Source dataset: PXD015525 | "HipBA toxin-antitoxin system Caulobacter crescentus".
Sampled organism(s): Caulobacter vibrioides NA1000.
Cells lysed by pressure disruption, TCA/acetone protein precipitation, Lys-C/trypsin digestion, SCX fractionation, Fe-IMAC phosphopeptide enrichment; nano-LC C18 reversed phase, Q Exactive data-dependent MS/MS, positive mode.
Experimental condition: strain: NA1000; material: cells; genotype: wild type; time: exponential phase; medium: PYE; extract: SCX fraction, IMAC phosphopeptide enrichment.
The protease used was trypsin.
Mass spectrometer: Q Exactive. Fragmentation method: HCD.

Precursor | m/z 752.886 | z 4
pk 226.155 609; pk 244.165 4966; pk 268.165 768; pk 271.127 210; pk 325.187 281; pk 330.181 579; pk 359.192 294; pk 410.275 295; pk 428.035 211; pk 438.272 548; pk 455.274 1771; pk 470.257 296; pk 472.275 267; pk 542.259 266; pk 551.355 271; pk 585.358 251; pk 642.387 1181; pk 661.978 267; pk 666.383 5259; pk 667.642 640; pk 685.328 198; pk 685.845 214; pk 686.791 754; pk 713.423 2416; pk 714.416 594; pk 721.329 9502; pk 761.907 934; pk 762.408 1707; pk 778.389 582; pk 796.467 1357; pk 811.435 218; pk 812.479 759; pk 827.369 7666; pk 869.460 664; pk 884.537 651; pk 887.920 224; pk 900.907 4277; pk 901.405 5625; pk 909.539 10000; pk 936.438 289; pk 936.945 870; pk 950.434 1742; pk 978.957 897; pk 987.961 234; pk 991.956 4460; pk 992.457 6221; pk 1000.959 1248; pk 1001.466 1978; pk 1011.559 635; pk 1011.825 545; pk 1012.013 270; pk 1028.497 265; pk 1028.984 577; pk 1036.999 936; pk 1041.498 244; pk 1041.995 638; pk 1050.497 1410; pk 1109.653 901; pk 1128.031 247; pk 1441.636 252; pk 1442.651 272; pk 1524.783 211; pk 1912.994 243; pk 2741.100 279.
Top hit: VMYADRDRYVGDPDFVTVPVAGLLDPK
Match confidence: 0.99
Not ruled out: none close
Modified residues: none
Bond coverage: 13 of 26
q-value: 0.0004
Species: Caulobacter vibrioides
Observed mass: 3007.515 Da
Assignments: 226.155 (y2-18); 244.165 (y2); 268.165 (int PVA); 325.187 (int PVAG); 359.192 (y3); 438.272 (int PVAGL); 455.274 (y9(2+)); 472.275 (y4); 551.355 (int PVAGLL); 585.358 (y5); 642.387 (y6); 667.642 (b17(3+)); 713.423 (y7); 721.329 (b12(2+)); 812.479 (y8); 827.369 (b14(2+)); 900.907 (b15(2+)); 901.405 (b15(2+) iso1); 909.539 (y9); 950.434 (b16(2+)); 991.956 (b17-18(2+)); 992.457 (b17-17(2+)); 1000.959 (b17(2+)); 1001.466 (b17(2+) iso1); 1041.498 (b18-18(2+)); 1050.497 (b18(2+)); 1109.653 (y11); 1441.636 (b12); 1442.651 (b12 iso1)